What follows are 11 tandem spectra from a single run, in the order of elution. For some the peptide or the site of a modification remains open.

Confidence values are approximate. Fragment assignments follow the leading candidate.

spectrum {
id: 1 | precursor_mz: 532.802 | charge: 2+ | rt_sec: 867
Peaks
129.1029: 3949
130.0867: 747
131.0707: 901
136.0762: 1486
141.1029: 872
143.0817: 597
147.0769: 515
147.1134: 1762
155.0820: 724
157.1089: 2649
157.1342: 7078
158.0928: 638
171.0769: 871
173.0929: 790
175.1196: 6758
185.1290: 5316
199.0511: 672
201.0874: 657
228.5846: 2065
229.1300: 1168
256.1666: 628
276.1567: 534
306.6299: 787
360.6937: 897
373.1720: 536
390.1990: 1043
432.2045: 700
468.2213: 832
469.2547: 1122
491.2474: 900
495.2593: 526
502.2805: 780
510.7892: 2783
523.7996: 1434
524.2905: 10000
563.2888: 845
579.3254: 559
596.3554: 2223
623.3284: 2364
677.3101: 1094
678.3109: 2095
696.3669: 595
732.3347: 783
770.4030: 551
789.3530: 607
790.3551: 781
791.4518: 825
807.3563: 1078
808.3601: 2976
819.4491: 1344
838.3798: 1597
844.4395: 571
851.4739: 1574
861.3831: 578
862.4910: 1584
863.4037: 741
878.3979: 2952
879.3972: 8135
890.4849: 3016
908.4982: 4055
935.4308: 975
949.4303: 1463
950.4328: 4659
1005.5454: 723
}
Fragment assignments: 175.1196 y1 +R | 596.3554 y6 | 851.4739 y9 +PGT | 908.4982 y10 +G | 469.2547 b5 | 623.3284 b7 +PG | 360.6937 b8(2+) +P | 819.4491 b9 +V | 890.4849 b10 +A | 157.1089 y1-H2O | 158.0928 y1-NH3 | 229.1300 y2-NH3 | 579.3254 y6-NH3 | 791.4518 a9 | 862.4910 a10 | 523.7996 precursor-H2O(2+) | 524.2905 precursor-NH3(2+)
Possible identities:
* RGPGTPGPVAR (almost certain, 99%)
Protein match: ADP-ribosylation factor-like protein 6-interacting protein 6 (ARL6IP6, Q8N6S5)

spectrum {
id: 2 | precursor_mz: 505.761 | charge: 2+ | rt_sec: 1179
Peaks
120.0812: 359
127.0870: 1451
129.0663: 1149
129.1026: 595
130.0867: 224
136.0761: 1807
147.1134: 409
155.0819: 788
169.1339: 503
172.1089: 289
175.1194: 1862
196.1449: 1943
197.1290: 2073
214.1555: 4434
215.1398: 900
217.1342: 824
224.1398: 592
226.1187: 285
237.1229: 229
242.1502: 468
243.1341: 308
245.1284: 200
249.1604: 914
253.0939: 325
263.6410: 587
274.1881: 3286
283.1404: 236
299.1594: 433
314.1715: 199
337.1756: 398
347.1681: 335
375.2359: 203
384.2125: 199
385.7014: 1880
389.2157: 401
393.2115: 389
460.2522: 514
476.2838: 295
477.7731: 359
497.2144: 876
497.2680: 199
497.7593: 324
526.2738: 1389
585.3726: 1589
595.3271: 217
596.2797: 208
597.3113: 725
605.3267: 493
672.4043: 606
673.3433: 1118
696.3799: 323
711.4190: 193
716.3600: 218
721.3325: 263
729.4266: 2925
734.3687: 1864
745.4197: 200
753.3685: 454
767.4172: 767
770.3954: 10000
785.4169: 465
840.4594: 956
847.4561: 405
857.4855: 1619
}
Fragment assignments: 175.1194 y1 +R | 375.2359 y3 +SI | 476.2838 y4 +T | 605.3267 y5 +E | 734.3687 y6 +E | 847.4561 y7 +L | 716.3600 y6-H2O | 249.1604 a2 | 136.0761 immonium Y
Possible identities:
* YLEETSIR (highly likely, 90%)

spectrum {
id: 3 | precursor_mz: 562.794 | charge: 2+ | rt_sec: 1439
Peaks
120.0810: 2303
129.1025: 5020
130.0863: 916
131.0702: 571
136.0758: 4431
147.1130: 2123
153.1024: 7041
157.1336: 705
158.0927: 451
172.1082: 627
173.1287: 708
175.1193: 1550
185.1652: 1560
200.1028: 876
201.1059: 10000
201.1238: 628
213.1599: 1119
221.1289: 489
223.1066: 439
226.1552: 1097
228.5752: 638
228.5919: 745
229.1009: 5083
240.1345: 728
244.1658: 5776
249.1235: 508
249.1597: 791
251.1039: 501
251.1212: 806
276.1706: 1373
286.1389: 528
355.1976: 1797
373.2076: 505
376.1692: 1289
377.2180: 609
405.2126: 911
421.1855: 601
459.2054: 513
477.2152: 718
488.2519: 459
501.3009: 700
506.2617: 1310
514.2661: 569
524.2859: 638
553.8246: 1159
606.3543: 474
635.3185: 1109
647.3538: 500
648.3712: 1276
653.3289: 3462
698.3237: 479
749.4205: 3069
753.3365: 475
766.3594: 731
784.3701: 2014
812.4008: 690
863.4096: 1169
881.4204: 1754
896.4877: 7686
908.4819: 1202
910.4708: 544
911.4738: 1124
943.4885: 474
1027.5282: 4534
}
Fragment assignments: 147.1130 y1 +K | 244.1658 y2 +P | 373.2076 y3 +E | 501.3009 y4 +K | 648.3712 y5 +F | 749.4205 y6 +T | 896.4877 y7 +F | 1027.5282 y8 +M | 514.2661 y8(2+) | 229.1009 b2 +PM | 376.1692 b3 +F | 477.2152 b4 +T | 881.4204 b7 +FKE | 129.1025 y1-H2O | 130.0863 y1-NH3 | 226.1552 y2-H2O | 355.1976 y3-H2O | 459.2054 b4-H2O | 863.4096 b7-H2O | 201.1059 a2 | 221.1289 internal FT-CO | 249.1235 internal FT | 276.1706 internal FK | 377.2180 internal TFK | 405.2126 internal FKE | 506.2617 internal TFKE | 524.2859 internal FTFK | 120.0810 immonium F
Possible identities:
* PMFTFKEPK (almost certain, 99%)
Protein match: Synaptopodin-2 (SYNPO2, Q9UMS6)

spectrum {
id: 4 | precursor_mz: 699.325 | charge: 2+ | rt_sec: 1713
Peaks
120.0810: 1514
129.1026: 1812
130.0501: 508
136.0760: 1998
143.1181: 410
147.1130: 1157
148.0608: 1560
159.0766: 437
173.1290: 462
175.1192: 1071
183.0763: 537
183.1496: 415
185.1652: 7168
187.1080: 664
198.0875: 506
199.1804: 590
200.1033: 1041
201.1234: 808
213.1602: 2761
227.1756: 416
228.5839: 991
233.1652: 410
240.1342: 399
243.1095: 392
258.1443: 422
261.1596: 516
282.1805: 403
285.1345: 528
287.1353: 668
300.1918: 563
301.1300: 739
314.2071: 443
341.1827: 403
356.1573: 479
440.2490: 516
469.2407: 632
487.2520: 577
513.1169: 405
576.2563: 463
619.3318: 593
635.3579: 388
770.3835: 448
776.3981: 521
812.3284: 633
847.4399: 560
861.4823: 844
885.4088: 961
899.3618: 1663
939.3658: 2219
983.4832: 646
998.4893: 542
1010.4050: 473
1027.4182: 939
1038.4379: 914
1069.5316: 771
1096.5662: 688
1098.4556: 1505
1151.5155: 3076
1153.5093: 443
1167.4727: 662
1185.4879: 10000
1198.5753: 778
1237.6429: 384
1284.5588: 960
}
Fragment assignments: 148.0608 y1 +E | 812.3284 y7 | 899.3618 y8 +S | 1027.4182 y9 +Q | 1098.4556 y10 +A | 1185.4879 y11 +S | 1284.5588 y12 +V | 213.1602 b2 +IV | 300.1918 b3 +S | 1151.5155 b11 | 130.0501 y1-H2O | 1167.4727 y11-H2O | 282.1805 b3-H2O | 185.1652 a2 | 159.0766 internal SA | 173.1290 internal SL-CO | 187.1080 internal VS | 200.1033 internal AQ | 201.1234 internal SL | 240.1342 internal VSA-H2O | 258.1443 internal VSA | 287.1353 internal SAQ
Possible identities:
* IVSAQSLAEDDVE, carrying a sodium ion in place of a proton (+21.982 Da) at an undetermined site (highly likely, 90%)
Protein match: Mitochondrial import receptor subunit TOM20 homolog (TOMM20, Q15388)

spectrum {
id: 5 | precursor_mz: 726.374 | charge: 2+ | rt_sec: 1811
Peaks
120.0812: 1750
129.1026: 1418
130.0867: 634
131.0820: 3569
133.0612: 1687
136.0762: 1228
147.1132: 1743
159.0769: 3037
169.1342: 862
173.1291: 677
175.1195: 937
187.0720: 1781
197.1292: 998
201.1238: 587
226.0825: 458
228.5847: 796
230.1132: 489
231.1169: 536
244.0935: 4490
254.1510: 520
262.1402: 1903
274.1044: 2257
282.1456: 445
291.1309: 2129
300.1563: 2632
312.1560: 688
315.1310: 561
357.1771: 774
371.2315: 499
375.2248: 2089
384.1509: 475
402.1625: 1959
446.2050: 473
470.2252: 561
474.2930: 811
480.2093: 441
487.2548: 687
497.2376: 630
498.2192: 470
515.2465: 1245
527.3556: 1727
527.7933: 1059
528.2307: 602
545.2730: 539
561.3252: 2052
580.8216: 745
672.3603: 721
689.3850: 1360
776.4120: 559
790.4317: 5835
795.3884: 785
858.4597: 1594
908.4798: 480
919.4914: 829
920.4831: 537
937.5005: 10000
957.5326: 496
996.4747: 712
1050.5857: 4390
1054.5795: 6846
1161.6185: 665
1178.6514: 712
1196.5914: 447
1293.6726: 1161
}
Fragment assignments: 147.1132 y1 +K | 262.1402 y2 +D | 375.2248 y3 +L | 474.2930 y4 +V | 561.3252 y5 +S | 689.3850 y6 +Q | 790.4317 y7 +T | 937.5005 y8 +F | 1050.5857 y9 +L | 1178.6514 y10 +Q | 1293.6726 y11 +D | 159.0769 b2 +SA | 274.1044 b3 +D | 402.1625 b4 +Q | 515.2465 b5 +L | 129.1026 y1-H2O | 130.0867 y1-NH3 | 672.3603 y6-NH3 | 919.4914 y8-H2O | 920.4831 y8-NH3 | 1161.6185 y10-NH3 | 580.8216 y10-H2O(2+) | 384.1509 b4-H2O | 497.2376 b5-H2O | 498.2192 b5-NH3 | 131.0820 a2 | 487.2548 a5 | 187.0720 internal AD | 230.1132 internal TQ | 244.0935 internal DQ | 315.1310 internal ADQ | 357.1771 internal DQL | 120.0812 immonium F
Possible identities:
* SADQLFTQSVLDK (almost certain, 99%)
Protein match: Probable helicase with zinc finger domain (HELZ, P42694)

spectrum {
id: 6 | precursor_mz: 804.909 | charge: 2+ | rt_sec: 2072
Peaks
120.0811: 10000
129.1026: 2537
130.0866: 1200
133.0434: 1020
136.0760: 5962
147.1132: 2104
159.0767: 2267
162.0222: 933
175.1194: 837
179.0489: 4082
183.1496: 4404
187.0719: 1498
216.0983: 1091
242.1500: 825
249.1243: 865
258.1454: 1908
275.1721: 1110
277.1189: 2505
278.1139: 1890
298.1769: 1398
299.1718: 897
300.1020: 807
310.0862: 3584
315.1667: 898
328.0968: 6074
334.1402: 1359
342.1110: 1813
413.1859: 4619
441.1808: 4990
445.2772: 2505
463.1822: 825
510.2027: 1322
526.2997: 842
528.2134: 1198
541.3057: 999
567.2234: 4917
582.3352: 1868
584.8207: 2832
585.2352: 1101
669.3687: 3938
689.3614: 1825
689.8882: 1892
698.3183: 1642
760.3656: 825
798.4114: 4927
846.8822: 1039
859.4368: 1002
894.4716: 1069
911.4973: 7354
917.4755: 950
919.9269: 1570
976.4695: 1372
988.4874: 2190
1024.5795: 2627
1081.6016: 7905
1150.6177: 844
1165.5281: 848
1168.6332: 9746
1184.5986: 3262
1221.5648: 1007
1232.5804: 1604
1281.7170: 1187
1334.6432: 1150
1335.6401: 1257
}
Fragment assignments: 147.1132 y1 +K | 275.1721 y2 +Q | 445.2772 y4 +GI | 582.3352 y5 +H | 669.3687 y6 +S | 798.4114 y7 +E | 911.4973 y8 +L | 1024.5795 y9 +L | 1081.6016 y10 +G | 541.3057 y10(2+) | 1168.6332 y11 +S | 584.8207 y11(2+) | 1281.7170 y12 +I | 689.8882 y13(2+) +P | 328.0968 b3 +C(+39.99)SP | 441.1808 b4 +I | 528.2134 b5 +S | 585.2352 b6 +G | 698.3183 b7 +L | 1221.5648 b12 | 1334.6432 b13 +I | 129.1026 y1-H2O | 130.0866 y1-NH3 | 258.1454 y2-NH3 | 894.4716 y8-NH3 | 1150.6177 y11-H2O | 310.0862 b3-H2O | 510.2027 b5-H2O | 567.2234 b6-H2O | 300.1020 a3 | 413.1859 a4 | 242.1500 internal IQ | 298.1769 internal SPI | 299.1718 internal GIQ | 1335.6401 b13 iso1
Possible identities:
* C(+39.99)SPISGLLESHGIQK (more likely than not, 75%)

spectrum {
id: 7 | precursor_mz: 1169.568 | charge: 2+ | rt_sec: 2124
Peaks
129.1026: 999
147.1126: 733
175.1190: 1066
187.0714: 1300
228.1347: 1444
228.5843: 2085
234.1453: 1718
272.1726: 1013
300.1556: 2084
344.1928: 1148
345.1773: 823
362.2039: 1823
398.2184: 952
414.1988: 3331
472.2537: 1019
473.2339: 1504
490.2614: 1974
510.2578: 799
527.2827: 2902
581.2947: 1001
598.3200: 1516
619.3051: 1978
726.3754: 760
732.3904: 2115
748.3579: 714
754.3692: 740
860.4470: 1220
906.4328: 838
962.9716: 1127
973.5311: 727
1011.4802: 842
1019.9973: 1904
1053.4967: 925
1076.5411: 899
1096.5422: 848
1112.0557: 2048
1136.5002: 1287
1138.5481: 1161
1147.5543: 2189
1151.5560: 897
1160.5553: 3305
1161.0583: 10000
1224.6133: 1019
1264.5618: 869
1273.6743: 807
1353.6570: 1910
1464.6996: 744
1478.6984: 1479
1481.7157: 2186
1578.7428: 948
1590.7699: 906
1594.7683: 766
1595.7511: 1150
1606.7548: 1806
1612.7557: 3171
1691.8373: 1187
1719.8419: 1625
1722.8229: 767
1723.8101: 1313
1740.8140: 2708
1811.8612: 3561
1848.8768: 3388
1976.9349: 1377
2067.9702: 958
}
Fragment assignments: 147.1126 y1 +K | 234.1453 y2 +S | 362.2039 y3 +Q | 490.2614 y4 +Q | 619.3051 y5 +E | 732.3904 y6 +L | 860.4470 y7 +Q | 973.5311 y8 +L | 1353.6570 y11 +E(+21.98)QT | 1481.7157 y12 +Q | 1612.7557 y13 +M | 1740.8140 y14 +Q | 1811.8612 y15 +A | 906.4328 y15(2+) | 962.9716 y16(2+) +L | 1019.9973 y17(2+) +N | 1076.5411 y18(2+) +L | 1112.0557 y19(2+) +A | 187.0714 b2 +DA | 300.1556 b3 +L | 414.1988 b4 +N | 527.2827 b5 +L | 598.3200 b6 +A | 726.3754 b7 +Q | 1136.5002 b10 +MQE(+21.98) | 1264.5618 b11 +Q | 1478.6984 b13 +TL | 1606.7548 b14 +Q | 1719.8419 b15 +L | 1848.8768 b16 +E | 1976.9349 b17 +Q | 129.1026 y1-H2O | 344.1928 y3-H2O | 345.1773 y3-NH3 | 472.2537 y4-H2O | 473.2339 y4-NH3 | 1464.6996 y12-NH3 | 1595.7511 y13-NH3 | 1722.8229 y14-H2O | 1723.8101 y14-NH3 | 1011.4802 y17-NH3(2+) | 510.2578 b5-NH3 | 581.2947 b6-NH3 | 1691.8373 a15 | 1160.5553 precursor-H2O(2+) | 1161.0583 precursor-NH3(2+) | 228.1347 internal LN
Possible identities:
* DALNLAQMQEQTLQLEQQSK with a sodium ion in place of a proton (+21.982 Da) (unlocalised) (highly likely, 90%)

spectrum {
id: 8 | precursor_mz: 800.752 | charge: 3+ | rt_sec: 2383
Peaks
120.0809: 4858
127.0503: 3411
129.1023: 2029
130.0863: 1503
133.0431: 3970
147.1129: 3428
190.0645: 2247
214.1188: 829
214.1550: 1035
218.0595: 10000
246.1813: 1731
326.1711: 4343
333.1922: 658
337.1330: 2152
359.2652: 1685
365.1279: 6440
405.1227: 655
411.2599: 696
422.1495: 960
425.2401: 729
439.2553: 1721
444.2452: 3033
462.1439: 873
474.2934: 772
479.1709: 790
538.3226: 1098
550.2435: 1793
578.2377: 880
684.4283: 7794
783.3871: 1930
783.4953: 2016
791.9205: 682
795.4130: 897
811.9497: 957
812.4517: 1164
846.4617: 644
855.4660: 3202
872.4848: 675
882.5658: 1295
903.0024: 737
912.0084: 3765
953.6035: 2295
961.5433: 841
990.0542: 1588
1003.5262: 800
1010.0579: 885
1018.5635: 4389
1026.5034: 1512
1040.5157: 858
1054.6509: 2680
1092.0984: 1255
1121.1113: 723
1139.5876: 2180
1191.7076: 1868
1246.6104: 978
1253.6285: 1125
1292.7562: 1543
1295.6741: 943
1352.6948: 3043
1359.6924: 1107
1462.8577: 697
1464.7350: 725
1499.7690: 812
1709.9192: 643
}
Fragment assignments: 147.1129 y1 +K | 246.1813 y2 +V | 359.2652 y3 +L | 474.2934 y4 +D | 684.4283 y6 +PL | 783.4953 y7 +V | 882.5658 y8 +V | 953.6035 y9 +A | 1054.6509 y10 +T | 1191.7076 y11 +H | 1292.7562 y12 +T | 1462.8577 y14 +GL | 811.9497 y15(2+) +C(+57.02) | 1709.9192 y16 +S | 855.4660 y16(2+) | 912.0084 y17(2+) +L | 961.5433 y18(2+) +V | 990.0542 y19(2+) +G | 1018.5635 y20(2+) +G | 1092.0984 y21(2+) +F | 218.0595 b2 +C(+57.02)G | 365.1279 b3 +F | 422.1495 b4 +G | 479.1709 b5 +G | 578.2377 b6 +V | 129.1023 y1-H2O | 130.0863 y1-NH3 | 846.4617 y16-H2O(2+) | 903.0024 y17-H2O(2+) | 1010.0579 y20-NH3(2+) | 133.0431 a1 | 190.0645 a2 | 337.1330 a3 | 550.2435 a6 | 214.1188 internal GGV | 326.1711 internal PLD | 425.2401 internal VPLD | 439.2553 internal PLDL | 538.3226 internal PLDLV | 120.0809 immonium F | 812.4517 y15(2+) iso1
Possible identities:
* C(+57.02)GFGGVLSC(+57.02)GLTHTAVVPLDLVK (almost certain, 99%)
Protein match: Isoform B of Solute carrier family 25 member 3 (SLC25A3, Q00325-2)

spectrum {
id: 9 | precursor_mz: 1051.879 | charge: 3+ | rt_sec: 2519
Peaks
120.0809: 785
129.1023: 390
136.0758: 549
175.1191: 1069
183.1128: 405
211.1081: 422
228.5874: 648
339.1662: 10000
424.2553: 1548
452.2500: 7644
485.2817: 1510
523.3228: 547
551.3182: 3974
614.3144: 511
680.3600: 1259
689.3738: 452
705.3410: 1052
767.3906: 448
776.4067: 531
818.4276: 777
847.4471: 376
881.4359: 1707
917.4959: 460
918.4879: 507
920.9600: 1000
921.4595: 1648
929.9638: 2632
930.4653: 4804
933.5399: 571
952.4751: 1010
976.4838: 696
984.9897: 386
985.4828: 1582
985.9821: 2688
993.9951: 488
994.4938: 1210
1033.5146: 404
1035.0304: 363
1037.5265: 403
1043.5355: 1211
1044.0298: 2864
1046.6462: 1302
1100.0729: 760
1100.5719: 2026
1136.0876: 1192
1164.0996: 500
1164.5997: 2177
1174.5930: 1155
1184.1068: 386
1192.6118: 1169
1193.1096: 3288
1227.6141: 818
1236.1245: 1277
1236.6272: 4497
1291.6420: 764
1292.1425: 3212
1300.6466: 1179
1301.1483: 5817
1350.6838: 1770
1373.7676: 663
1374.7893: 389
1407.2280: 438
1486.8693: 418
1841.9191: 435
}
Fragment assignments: 705.3410 y6 | 818.4276 y7 +L | 917.4959 y8 +V | 1174.5930 y11 +GAE | 933.5399 b8 | 1373.7676 b12 | 129.1023 y1-H2O | 881.4359 y16-H2O(2+) | 120.0809 immonium F
Possible identities:
* LLILIHDDLPTELC(+57.02)GFQGAEVLSENDLK at M+1 (highly likely, 85%)
Protein match: Rho guanine nucleotide exchange factor 40 (ARHGEF40, Q8TER5)

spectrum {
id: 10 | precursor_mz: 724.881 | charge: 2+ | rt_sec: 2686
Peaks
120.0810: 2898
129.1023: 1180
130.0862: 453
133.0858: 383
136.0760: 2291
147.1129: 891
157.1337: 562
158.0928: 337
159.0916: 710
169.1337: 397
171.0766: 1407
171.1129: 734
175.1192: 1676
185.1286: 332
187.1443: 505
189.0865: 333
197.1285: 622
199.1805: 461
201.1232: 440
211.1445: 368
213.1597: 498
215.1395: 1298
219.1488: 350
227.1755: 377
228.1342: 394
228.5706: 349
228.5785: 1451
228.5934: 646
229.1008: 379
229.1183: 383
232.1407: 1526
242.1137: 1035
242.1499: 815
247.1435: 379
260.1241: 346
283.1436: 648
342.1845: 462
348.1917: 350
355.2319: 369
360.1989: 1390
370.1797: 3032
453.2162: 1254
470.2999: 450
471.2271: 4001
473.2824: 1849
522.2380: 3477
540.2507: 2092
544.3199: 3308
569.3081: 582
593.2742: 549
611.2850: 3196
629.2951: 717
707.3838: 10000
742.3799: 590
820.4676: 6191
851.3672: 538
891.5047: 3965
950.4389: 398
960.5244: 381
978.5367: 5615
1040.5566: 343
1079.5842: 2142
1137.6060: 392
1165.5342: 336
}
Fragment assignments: 175.1192 y1 +R | 232.1407 y2 +G | 360.1989 y3 +Q | 473.2824 y4 +L | 544.3199 y5 +A | 707.3838 y6 +Y | 820.4676 y7 +I | 891.5047 y8 +A | 978.5367 y9 +S | 1079.5842 y10 +T | 370.1797 b3 +C(+39.99)LL | 471.2271 b4 +T | 629.2951 b6 +SA | 742.3799 b7 +I | 158.0928 y1-NH3 | 960.5244 y9-H2O | 453.2162 b4-H2O | 540.2507 b5-H2O | 611.2850 b6-H2O | 229.1008 a2 | 342.1845 a3 | 157.1337 internal AI-CO | 171.0766 internal TS-H2O | 185.1286 internal AI | 187.1443 internal LT-CO | 189.0865 internal TS | 197.1285 internal LT-H2O | 199.1805 internal LL-CO | 215.1395 internal LT | 227.1755 internal LL | 242.1137 internal TSA-H2O | 242.1499 internal LQ | 260.1241 internal TSA | 348.1917 internal AIY | 136.0760 immonium Y
Possible identities:
* C(+39.99)LLTSAIYALQGR (more likely than not, 70%)

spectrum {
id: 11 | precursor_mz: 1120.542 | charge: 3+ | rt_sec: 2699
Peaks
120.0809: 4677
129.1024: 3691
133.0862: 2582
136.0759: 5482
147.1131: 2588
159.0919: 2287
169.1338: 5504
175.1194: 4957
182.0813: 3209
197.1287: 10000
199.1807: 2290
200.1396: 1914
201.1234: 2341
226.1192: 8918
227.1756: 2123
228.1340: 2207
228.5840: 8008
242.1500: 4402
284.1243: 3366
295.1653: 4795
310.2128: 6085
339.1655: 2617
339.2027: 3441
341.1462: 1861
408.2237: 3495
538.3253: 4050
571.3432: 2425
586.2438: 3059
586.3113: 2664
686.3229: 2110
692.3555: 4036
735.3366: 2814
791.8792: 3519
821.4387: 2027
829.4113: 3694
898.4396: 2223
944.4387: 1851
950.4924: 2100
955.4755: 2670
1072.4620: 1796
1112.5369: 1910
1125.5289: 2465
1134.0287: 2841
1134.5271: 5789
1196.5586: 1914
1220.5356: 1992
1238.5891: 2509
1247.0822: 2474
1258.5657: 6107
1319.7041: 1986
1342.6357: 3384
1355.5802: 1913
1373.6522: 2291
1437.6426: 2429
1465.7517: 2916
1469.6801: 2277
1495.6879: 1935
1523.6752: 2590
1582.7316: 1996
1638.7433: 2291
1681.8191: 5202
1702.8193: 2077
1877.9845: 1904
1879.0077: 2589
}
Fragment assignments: 182.0813 y1 +Y | 295.1653 y2 +L | 242.1500 b3 +AGI | 1258.5657 b11 | 1469.6801 b13 +PN | 735.3366 b13(2+) | 791.8792 b14(2+) +L | 1681.8191 b15 +V | 898.4396 b16(2+) +N | 1134.0287 b20(2+) | 1125.5289 b20-NH3(2+) | 339.2027 internal PQL | 341.1462 internal DPQ | 686.3229 internal PQLSEM | 120.0809 immonium F | 136.0759 immonium Y | 1134.5271 b20(2+) iso1
Possible identities:
* AGIMFQMDNHLPNLVNLNEDPQLSEMLLY (highly likely, 90%)
Protein match: Kinesin-like protein KIF14 (KIF14, Q15058)

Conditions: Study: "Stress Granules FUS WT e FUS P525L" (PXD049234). Source species: Homo sapiens. The study characterises the protein content of stress granules in a neural human cell model carrying wild-type FUS or the ALS-linked FUS P525L mutant. Stress granules induced by arsenite were immunoprecipitated through GFP-tagged G3BP1, with beads-only controls, in triplicate. Digested with trypsin. Setup: Orbitrap Exploris 480, HCD.